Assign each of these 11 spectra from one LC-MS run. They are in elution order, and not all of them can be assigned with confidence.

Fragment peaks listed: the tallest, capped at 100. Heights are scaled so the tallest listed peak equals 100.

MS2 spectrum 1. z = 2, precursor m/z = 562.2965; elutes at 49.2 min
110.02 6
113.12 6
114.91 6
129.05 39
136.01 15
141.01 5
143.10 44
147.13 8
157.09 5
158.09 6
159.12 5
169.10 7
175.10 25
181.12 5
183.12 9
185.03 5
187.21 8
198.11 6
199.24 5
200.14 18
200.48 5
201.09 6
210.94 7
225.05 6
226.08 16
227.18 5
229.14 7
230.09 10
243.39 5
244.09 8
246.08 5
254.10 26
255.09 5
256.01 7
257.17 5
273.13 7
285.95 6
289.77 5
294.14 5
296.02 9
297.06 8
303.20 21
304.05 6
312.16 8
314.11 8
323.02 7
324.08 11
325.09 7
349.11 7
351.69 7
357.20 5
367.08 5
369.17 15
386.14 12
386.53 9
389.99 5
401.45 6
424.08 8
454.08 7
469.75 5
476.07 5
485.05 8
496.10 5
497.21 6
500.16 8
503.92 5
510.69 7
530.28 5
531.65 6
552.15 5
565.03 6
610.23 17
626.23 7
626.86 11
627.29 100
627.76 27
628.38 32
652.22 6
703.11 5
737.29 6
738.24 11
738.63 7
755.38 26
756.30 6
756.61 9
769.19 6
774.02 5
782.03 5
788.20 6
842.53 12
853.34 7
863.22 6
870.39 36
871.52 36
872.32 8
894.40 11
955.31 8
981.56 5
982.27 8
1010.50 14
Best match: unassigned

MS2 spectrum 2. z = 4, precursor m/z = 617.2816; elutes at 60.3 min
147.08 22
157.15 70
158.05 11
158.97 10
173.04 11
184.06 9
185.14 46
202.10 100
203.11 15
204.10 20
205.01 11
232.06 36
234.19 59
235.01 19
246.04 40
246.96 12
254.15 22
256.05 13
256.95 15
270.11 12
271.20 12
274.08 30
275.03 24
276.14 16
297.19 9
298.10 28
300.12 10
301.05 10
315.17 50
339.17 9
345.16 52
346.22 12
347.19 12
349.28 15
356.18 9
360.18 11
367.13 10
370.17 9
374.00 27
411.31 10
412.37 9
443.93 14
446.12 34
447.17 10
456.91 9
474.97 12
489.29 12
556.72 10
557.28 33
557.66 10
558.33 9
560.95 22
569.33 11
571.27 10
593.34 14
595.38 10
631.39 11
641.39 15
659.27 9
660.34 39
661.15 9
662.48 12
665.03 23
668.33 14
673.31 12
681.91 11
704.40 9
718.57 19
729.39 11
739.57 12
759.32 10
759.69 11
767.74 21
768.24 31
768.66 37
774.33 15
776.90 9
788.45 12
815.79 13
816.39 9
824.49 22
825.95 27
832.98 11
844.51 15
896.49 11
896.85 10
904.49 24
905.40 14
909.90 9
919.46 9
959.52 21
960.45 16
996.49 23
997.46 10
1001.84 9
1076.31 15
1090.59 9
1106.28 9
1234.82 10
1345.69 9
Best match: unknown

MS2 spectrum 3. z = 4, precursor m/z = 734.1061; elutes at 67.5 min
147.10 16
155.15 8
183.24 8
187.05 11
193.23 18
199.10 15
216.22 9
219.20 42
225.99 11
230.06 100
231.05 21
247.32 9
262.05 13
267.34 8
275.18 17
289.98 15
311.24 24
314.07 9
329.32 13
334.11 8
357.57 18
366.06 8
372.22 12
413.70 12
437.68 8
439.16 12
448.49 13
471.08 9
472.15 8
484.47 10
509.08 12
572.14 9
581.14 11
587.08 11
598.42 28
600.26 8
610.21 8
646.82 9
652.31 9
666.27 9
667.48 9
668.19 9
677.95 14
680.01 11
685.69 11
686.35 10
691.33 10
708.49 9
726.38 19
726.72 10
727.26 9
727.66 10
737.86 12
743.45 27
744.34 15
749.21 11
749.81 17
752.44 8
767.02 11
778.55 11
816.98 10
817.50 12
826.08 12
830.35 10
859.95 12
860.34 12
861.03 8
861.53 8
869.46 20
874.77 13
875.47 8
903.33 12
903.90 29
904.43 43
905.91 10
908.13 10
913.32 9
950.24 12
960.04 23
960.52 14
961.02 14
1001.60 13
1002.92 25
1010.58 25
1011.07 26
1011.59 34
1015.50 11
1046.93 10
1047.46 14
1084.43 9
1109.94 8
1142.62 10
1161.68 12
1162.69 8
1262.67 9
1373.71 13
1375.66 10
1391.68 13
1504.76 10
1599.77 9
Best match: not identified

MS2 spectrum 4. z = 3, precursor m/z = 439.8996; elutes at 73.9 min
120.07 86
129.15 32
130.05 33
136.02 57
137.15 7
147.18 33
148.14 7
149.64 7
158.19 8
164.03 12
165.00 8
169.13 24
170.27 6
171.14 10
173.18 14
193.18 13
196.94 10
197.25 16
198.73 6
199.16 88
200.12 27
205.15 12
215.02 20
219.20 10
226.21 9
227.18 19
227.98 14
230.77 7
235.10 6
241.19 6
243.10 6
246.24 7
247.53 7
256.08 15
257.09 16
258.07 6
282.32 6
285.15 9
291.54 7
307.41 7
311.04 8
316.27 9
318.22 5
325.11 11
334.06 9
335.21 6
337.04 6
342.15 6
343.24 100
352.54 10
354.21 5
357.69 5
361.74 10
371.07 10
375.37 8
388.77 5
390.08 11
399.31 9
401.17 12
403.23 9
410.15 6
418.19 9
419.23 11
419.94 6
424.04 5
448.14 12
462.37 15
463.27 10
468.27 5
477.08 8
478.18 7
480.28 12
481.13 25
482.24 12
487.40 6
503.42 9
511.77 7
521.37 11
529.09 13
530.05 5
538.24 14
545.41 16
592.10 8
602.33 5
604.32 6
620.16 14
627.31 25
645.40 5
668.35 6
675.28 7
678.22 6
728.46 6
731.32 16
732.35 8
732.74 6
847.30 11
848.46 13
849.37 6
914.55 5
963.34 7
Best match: no confident match

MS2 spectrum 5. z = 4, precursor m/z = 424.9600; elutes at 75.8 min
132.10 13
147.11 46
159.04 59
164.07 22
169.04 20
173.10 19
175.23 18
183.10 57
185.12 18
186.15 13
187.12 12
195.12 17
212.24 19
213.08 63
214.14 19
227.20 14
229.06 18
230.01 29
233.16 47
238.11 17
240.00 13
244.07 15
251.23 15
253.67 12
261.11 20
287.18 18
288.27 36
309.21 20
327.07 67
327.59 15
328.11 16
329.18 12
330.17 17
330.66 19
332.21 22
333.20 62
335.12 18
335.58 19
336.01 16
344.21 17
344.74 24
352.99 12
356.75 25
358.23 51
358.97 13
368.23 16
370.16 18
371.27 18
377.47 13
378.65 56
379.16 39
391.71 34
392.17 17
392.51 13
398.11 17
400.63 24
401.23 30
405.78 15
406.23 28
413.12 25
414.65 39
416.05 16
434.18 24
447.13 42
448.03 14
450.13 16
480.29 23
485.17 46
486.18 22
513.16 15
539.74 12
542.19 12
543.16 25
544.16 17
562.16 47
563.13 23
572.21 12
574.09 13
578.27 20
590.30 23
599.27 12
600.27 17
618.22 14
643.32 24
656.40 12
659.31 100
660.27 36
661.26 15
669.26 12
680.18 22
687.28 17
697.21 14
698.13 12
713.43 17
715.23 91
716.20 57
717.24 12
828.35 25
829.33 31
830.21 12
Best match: unassigned

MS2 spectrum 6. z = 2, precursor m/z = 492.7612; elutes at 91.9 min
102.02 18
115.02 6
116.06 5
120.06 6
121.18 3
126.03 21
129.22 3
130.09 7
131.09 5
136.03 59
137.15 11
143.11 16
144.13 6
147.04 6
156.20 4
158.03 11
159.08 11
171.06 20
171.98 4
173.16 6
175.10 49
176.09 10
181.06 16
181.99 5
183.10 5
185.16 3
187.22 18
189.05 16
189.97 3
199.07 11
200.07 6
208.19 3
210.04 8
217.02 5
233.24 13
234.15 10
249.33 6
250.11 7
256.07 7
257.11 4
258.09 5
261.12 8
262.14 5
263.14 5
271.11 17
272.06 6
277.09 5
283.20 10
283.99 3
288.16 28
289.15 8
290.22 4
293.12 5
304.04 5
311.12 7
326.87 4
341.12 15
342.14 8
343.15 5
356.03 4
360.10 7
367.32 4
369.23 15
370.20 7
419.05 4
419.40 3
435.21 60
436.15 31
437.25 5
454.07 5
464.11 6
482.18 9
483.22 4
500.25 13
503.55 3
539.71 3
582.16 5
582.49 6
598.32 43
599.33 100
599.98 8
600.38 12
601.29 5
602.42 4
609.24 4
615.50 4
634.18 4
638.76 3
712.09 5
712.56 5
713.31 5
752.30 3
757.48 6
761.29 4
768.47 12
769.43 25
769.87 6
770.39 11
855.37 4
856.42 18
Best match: no reliable match

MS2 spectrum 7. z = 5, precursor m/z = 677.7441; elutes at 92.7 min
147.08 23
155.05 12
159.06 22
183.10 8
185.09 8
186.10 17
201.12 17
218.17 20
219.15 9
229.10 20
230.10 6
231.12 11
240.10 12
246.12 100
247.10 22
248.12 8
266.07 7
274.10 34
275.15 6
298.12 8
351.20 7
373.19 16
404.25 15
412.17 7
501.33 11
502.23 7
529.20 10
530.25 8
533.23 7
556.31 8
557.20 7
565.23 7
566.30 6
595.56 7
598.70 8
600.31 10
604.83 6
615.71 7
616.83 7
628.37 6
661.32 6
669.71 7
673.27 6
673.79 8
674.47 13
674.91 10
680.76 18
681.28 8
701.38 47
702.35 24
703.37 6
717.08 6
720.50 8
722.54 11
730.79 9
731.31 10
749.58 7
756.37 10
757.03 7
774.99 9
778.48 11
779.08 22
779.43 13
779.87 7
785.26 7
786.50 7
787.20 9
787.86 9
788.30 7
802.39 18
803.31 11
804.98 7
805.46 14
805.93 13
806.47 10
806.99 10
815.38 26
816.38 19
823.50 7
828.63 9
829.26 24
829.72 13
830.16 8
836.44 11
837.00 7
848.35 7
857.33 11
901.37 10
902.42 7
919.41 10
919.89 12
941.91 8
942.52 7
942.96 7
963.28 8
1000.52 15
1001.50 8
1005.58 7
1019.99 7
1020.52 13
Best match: unassigned

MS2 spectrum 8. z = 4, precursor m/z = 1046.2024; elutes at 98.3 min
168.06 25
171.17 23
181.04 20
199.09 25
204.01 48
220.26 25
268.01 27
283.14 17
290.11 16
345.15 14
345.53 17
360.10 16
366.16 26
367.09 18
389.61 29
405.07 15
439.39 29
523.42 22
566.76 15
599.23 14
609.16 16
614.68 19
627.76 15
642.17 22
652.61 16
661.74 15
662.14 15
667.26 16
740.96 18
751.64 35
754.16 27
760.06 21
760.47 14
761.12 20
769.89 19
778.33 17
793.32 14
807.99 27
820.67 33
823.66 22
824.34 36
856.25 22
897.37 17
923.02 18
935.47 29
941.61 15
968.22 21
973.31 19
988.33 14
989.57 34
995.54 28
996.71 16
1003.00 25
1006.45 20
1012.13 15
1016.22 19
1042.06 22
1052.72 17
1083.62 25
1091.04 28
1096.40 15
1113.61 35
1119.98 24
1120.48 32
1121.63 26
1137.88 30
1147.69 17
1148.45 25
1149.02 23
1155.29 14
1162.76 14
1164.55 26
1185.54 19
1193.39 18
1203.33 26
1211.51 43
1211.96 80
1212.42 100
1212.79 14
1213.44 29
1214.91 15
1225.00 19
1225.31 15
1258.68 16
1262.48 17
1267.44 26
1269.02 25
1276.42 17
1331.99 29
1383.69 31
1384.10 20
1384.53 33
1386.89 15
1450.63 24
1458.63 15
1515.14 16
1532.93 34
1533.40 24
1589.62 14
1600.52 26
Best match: no confident match

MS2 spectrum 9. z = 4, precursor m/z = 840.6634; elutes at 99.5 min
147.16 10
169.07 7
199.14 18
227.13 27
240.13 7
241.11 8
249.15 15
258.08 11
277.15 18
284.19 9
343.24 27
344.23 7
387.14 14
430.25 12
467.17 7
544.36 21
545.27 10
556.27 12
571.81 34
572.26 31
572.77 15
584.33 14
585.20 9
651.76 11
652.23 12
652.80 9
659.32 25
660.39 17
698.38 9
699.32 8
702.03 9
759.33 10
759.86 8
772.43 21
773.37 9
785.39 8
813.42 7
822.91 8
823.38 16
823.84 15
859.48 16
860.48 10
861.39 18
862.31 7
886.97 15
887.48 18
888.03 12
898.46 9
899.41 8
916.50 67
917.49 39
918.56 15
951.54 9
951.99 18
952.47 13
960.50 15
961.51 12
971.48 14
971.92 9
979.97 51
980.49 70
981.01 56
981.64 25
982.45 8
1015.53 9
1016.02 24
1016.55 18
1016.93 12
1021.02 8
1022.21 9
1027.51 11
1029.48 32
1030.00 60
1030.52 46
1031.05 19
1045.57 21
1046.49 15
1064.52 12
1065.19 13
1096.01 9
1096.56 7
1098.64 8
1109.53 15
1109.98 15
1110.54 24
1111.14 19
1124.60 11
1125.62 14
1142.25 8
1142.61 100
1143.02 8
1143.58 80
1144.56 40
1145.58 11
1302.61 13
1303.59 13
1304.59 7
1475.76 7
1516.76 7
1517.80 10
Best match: not identified

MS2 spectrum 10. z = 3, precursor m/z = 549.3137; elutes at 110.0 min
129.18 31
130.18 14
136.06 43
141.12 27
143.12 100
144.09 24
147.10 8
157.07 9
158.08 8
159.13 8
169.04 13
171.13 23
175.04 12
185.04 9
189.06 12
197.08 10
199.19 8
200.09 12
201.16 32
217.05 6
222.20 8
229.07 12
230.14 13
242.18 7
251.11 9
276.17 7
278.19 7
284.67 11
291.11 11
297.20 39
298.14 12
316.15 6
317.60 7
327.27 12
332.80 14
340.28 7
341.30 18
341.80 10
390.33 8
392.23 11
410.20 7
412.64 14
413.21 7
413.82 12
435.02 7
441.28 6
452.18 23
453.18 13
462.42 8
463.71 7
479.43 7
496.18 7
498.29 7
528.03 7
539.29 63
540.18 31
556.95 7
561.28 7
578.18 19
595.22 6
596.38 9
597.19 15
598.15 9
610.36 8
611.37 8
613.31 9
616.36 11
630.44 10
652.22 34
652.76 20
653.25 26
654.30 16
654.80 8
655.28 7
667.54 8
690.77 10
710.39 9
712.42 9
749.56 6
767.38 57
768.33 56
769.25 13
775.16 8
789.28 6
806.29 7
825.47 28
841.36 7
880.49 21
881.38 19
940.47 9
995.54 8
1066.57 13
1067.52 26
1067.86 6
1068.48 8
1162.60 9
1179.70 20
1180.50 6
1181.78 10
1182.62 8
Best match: GLPAKLSVLDLSYNR 99%
Bond coverage: 10 of 14
From protein: Monocyte differentiation antigen CD14 (Cd14, P10810)
Organism: Mus musculus
Order not shown by the fragments: G1-L2, P3-K5, Y13-N14
Peak assignments: 175.04 -> y1, 452.18 -> y3, 539.29 -> y4, 652.22 -> y5, 767.38 -> y6, 880.49 -> y7, 1066.57 -> y9, 1179.70 -> y10, 171.13 -> b2, 667.54 -> b7, 1162.60 -> y10-NH3, 143.12 -> a2, 136.06 -> Imm-Y

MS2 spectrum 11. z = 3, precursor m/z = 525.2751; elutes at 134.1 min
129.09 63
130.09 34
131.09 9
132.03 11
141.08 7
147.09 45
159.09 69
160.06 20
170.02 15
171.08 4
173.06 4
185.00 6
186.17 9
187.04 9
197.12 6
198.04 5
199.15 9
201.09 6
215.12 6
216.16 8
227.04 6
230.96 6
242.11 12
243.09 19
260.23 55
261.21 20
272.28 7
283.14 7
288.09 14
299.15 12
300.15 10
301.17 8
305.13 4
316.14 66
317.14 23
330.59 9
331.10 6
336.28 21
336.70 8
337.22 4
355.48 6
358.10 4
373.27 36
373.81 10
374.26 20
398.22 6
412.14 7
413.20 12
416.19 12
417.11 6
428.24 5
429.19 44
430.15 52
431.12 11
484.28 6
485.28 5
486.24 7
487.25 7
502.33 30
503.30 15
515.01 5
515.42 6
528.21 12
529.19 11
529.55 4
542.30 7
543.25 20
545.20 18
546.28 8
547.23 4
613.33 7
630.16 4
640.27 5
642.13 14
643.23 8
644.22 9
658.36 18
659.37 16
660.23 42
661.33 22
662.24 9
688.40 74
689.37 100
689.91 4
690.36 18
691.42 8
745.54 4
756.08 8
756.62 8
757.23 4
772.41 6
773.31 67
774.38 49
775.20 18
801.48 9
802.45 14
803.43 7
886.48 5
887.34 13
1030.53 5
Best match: not identified

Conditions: The sample derives from Mus musculus. The protease used was trypsin. Low-resolution MS/MS; allow 0.5 m/z on fragment masses.